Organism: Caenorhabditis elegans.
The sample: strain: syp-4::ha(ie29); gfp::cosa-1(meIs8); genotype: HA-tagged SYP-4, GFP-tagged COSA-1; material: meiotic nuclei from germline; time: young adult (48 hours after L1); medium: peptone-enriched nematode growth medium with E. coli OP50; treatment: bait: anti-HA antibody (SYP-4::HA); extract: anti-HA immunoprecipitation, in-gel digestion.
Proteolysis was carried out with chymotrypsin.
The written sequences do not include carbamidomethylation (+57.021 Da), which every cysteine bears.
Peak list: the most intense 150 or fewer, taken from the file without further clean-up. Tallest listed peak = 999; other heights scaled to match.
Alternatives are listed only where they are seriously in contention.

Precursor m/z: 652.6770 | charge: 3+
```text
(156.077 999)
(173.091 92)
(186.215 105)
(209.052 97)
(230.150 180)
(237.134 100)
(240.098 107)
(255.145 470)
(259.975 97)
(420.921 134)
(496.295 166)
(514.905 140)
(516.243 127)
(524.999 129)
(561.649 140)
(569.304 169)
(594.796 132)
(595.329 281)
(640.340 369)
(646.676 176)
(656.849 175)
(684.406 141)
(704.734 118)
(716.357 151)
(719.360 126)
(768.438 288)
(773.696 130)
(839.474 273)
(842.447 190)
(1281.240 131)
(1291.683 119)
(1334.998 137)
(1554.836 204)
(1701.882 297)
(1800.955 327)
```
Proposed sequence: GDTKNKDETKAKAAKDVH
Estimated confidence: very strong
Also possible: nothing close
Explained intensity: 70%; Bonds covered: 11 of 17; From protein: Mitochondrial carrier (mtch-1, H2KYJ5); Observed mass: 1955.009 Da; Order taken from the database: G1-D2, D7-K10, A14-D16
Ion assignments: y(1) at 156.08 | y(2) at 255.15 | y(5) at 569.30 | y(6) at 640.34 | y(7) at 768.44 | y(8) at 839.47 | y(12)(2+) at 656.85 | y(14) at 1554.84 | y(15)(3+) at 561.65 | y(16)(3+) at 595.33 | b(5) at 516.24 | b(11)(2+) at 594.80 | b(16) at 1701.88 | b(17) at 1800.96 | y(2)-H2O at 237.13 | b(16)-H2O(2+) at 842.45 | p-H2O(3+) at 646.68 | TK internal at 230.15